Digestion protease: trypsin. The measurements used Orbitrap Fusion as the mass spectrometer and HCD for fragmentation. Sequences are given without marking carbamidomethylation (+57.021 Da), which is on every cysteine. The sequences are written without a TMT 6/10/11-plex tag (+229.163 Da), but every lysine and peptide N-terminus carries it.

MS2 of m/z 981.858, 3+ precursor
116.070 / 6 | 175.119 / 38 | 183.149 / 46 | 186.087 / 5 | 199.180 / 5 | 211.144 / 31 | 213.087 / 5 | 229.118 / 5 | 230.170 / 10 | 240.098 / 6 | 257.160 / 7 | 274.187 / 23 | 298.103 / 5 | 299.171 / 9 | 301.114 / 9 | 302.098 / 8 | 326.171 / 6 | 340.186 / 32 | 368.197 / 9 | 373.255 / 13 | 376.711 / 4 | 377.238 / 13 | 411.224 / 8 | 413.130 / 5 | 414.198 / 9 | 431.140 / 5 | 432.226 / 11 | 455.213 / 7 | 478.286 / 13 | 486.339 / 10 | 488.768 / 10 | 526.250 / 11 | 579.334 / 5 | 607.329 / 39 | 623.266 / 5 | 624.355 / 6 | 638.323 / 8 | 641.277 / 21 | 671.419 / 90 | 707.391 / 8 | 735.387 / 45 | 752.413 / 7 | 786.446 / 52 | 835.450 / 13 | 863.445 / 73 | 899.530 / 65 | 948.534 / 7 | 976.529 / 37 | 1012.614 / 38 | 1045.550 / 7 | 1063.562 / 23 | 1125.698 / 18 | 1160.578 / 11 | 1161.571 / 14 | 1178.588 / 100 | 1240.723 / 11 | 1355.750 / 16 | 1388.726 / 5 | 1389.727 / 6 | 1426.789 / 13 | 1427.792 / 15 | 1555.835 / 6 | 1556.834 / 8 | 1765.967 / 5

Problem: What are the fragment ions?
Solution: 175.119 y1; 274.187 y2; 373.255 y3; 486.339 y4; 671.419 y6; 786.446 y7; 899.530 y8; 1012.614 y9; 1125.698 y10; 1240.723 y11; 1355.750 y12; 1426.789 y13; 1555.835 y14; 1765.967 y16; 377.238 b1; 478.286 b2; 607.329 b3; 735.387 b4; 863.445 b5; 976.529 b6; 1063.562 b7; 1178.588 b8; 1388.726 b10; 257.160 y2-NH3; 1045.550 b7-H2O; 1160.578 b8-H2O; 1161.571 b8-NH3; 579.334 a3; 707.391 a4; 835.450 a5; 948.534 a6; 183.149 int(PL-CO); 186.087 int(GQ); 211.144 int(PL); 213.087 int(DP); 229.118 int(DL); 299.171 int(GQL); 301.114 int(DGQ); 302.098 int(ADD); 326.171 int(DPL); 340.186 int(PLE); 411.224 int(PLEA); 414.198 int(LDGQ); 431.140 int(EADD); 455.213 int(DPLE); 526.250 int(PLEAD); 641.277 int(PLEADD); 230.170 tag ion; 1389.727 b10 isotope; 1427.792 y13 isotope; 1556.834 y14 isotope

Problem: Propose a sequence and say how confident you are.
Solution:
1) FTEQQLSDPLEADDLLLDGQLVVR	99%

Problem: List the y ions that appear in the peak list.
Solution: y1, y2, y3, y4, y6, y7, y8, y9, y10, y11, y12, y13, y14 and y16.

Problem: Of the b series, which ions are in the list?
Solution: b1, b2, b3, b4, b5, b6, b7, b8 and b10.

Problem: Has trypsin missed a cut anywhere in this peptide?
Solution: No, none.

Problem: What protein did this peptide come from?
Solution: EG:8D8.1 protein (fs(1)N, O76904), residues 1433 to 1456.